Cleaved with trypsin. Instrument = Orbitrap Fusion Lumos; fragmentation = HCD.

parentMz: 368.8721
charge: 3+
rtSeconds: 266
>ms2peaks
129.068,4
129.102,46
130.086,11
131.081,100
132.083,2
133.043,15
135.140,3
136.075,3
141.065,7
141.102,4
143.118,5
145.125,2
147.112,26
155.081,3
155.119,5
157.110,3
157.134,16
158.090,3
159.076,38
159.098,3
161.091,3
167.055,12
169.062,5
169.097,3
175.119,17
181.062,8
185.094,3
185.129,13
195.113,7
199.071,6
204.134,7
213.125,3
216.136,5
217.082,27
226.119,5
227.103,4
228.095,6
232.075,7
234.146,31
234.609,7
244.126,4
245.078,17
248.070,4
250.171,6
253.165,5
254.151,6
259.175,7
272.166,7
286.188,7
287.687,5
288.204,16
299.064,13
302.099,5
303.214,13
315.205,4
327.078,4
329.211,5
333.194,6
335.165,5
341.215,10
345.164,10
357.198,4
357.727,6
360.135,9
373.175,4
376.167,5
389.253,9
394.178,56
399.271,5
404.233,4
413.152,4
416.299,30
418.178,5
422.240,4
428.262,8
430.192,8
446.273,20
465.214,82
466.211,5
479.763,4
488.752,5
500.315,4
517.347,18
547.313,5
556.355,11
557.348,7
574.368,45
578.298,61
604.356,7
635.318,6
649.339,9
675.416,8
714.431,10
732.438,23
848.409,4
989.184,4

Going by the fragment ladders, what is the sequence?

Given a precursor m/z of 368.8721 and a charge of 3+, the neutral mass equals 1103.594 Da.

With water plus a proton (19.018) as the starting point, the y ladder from the C-terminus reads:
y1 147.112: +128.094 = K
y2 303.214: +156.102 = R
y3 416.299: +113.085 = L/I
y4 517.347: +101.048 = T
y5 574.368: +57.021 = G
y6 675.416: +101.048 = T
y7 732.438: +57.022 = G
Beyond the last y ion, up to the whole peptide (MH+): 372.16 = tentatively W + W

Reading from the N-terminal end, the b series starts at a proton (1.007):
b2 244.126: +243.119 = a gap, perhaps D + K, or G + W, or R + S
b3 373.175: +129.049 = E
b4 430.192: +57.017 = G

What the steps support is [243.119]EGTGTLRK; they leave the rest open. Leu and Ile weigh the same, so both are written L.

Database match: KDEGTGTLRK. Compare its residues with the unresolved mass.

The gap of 243.119 is KD, calculated 243.122.
Whole peptide: calculated 1103.593 Da, measured 1103.594.

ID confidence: secure
Ions assigned: [(129.102, "y1-H2O"), (130.086, "y1-NH3"), (147.112, "y1"), (216.136, "a2"), (226.119, "b2-H2O"), (227.103, "b2-NH3"), (244.126, "b2"), (250.171, "y4-H2O²⁺"), (259.175, "y4²⁺"), (286.188, "y2-NH3"), (287.687, "y5²⁺"), (302.099, "internal DEG"), (303.214, "y2"), (329.211, "y6-H2O²⁺"), (345.164, "b7²⁺"), (373.175, "b3"), (399.271, "y3-NH3"), (416.299, "y3"), (422.240, "y8-H2O²⁺"), (428.262, "internal GTLR"), (430.192, "b4"), (488.752, "y9²⁺"), (500.315, "y4-NH3"), (517.347, "y4"), (556.355, "y5-H2O"), (557.348, "y5-NH3"), (574.368, "y5"), (675.416, "y6"), (714.431, "y7-H2O"), (732.438, "y7")]
Probable co-eluting peptide: SALAC[+57.0215]SK, charge 2, m/z 368.69; its peaks: b2 159.076, y2 234.146, y3 394.178, y4 465.214, y5 578.298, y6 649.339